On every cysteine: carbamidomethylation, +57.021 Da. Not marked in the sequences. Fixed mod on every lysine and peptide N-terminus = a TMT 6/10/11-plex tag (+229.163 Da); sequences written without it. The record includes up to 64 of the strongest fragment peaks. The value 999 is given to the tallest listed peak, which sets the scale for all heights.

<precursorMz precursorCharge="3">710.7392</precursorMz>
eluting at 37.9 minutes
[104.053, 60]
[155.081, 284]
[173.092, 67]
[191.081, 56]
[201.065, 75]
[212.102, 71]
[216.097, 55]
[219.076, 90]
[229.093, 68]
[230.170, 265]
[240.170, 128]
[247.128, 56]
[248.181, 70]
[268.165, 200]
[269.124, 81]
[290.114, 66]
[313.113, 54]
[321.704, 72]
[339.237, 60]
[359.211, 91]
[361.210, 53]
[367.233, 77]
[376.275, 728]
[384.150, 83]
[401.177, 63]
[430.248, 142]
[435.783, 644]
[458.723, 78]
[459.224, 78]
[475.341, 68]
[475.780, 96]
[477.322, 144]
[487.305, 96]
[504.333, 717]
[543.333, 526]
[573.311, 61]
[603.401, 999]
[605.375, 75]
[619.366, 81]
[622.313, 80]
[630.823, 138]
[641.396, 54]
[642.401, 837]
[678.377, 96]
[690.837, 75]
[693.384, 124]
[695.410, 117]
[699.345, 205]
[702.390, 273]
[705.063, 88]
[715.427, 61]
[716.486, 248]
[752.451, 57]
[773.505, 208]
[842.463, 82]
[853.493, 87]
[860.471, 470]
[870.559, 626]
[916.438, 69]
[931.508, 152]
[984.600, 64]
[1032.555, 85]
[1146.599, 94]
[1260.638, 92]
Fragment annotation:
* 155.081 = int. PG
* 173.092 = int. AT
* 212.102 = int. NP
* 216.097 = int. TN
* 229.093 = int. NN
* 230.170 = tag ion
* 268.165 = int. PGI
* 269.124 = int. NPG
* 290.114 = int. W[Dioxidation]A
* 359.211 = b1
* 367.233 = int. PGIV
* 376.275 = y1
* 401.177 = int. ATNN
* 430.248 = b2
* 435.783 = y6^2
* 487.305 = y2-17
* 504.333 = y2
* 543.333 = b3
* 603.401 = y3
* 642.401 = b4
* 705.063 = p-17^3
* 716.486 = y4
* 773.505 = y5
* 842.463 = b5-18
* 860.471 = b5
* 870.559 = y6
* 931.508 = b6
* 984.600 = y7
* 1032.555 = b7
* 1146.599 = b8
* 1260.638 = b9
Hits:
1. EAIVW[Dioxidation]ATNNPGIVQK (0.90)
Formula: C90[13C]8H158N22[15N]2O28
Precursor mass error: +3.3 ppm
Intensity explained: 74%
Cleavages seen: 14 of 14
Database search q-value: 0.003
Organism: Oceanidesulfovibrio marinus
Order taken from the database: none

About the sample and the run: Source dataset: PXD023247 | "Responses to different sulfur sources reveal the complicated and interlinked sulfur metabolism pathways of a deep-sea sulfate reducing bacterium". In terms of species, the sample is from Oceanidesulfovibrio marinus. The sample: run type: fraction series; strain: CS1; material: cells. Protease used: trypsin. Spectra were recorded on Q Exactive Plus using HCD fragmentation.